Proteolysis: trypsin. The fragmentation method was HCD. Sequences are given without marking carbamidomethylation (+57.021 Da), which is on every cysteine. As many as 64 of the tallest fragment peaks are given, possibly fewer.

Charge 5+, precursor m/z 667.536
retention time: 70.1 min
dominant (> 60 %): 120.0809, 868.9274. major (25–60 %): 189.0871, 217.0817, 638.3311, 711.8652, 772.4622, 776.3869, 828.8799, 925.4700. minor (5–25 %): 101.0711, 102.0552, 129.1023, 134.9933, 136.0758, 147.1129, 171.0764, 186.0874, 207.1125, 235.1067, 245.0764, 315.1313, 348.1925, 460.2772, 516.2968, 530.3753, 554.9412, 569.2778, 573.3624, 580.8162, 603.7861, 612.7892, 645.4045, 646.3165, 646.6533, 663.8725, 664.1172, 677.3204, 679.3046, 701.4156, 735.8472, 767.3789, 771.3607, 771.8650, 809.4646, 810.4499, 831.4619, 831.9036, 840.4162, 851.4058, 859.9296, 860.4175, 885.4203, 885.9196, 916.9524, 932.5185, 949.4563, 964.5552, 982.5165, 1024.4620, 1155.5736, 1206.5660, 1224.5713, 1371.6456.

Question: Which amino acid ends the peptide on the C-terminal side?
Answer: Lysine, K.

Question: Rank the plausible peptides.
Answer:
- SESTFKNTEISFILGQEFDEVTADDRKVK (prob. 99%)

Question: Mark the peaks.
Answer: 120.0809 = immonium F, 868.9274 = y15^2, 711.8652 = y12^2, 776.3869 = y13^2, 925.4700 = y16^2, 189.0871 = a2, 217.0817 = b2, 638.3311 = y11^2, 603.7861 = b11-H2O^2, 129.1023 = y1-H2O, 932.5185 = y8, 860.4175 = y15-NH3^2, 1024.4620 = b9, 1206.5660 = b11-H2O, 186.0874 = int GQ, 101.0711 = immonium Q, 831.9036 = y14-NH3^2, 840.4162 = y14^2, 767.3789 = y13-H2O^2, 612.7892 = b11^2, 677.3204 = b12-H2O^2, 102.0552 = immonium E, 1371.6456 = b12, 580.8162 = y10^2, 645.4045 = y5, 1224.5713 = b11, 348.1925 = int ISF, 147.1129 = y1, 530.3753 = y4, 859.9296 = y15-H2O^2, 235.1067 = int SF, 831.4619 = y7, 916.9524 = y16-NH3^2, 516.2968 = y9^2, 569.2778 = b10^2, 207.1125 = int SF-CO, 245.0764 = int DE, 315.1313 = int GQE